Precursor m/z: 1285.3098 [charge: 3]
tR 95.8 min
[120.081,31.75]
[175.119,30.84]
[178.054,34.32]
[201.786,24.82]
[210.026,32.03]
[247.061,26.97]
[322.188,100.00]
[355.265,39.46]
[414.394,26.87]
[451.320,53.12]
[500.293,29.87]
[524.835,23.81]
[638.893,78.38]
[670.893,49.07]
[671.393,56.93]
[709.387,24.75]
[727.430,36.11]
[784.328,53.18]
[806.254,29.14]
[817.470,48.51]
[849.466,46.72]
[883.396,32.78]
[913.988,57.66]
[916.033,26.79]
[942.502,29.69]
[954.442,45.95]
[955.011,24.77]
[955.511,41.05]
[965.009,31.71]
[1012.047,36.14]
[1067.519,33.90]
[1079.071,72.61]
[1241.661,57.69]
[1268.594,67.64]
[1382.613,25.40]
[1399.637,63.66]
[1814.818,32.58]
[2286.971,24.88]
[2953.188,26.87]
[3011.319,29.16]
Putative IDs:
  (tmtpro)-K(tmtpro)M(ox)DLIDLEDETIDAEVMNSLAVTMDDFR [good]
Modified residues: a TMTpro tag on the N-terminus, a TMTpro tag on K1 and oxidation on M2
Molecular formula: C152[13C]14H271N35[15N]4O58S3
Precursor mass error: +2.8 ppm
Explained intensity: 51%
Cleavages seen: 13 of 27
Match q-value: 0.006
Protein's organism: Mus musculus
Residues whose order the peaks leave open: K1-D3, L4-D6, E8-D9, T11-V16, N18-S19, T23-D26
Peaks accounted for: 120.081 (imm F), 175.119 (y1), 322.188 (y2), 500.293 (b3++), 670.893 (b6++), 671.393 (b6++ M+1), 727.430 (b7++), 784.328 (y6), 849.466 (b9++), 883.396 (y7), 913.988 (b10++), 954.442 (y8), 955.511 (b11-H2O++), 1012.047 (b12-H2O++), 1067.519 (y9), 1268.594 (y11), 1382.613 (y12-NH3), 1399.637 (y12)

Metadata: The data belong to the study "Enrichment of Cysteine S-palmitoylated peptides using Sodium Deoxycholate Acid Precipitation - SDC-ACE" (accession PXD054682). The study's record names Acyrthosiphon pisum and Mus musculus. Sample details: material: tissue membrane protein fraction (pooled TMT mix of six tissues); tmt channels: kidney, heart, brain, liver, brown adipose tissue, white adipose tissue (2 replicates each), tissue mixture; extract: SDC-ACE enriched de-palmitoylated peptides; method: TMTpro labelling, high pH RP fractionation, Orbitrap Exploris 480, HCD; fraction: high pH fraction 04. Digestion enzyme: trypsin. Method used for fragmentation: HCD.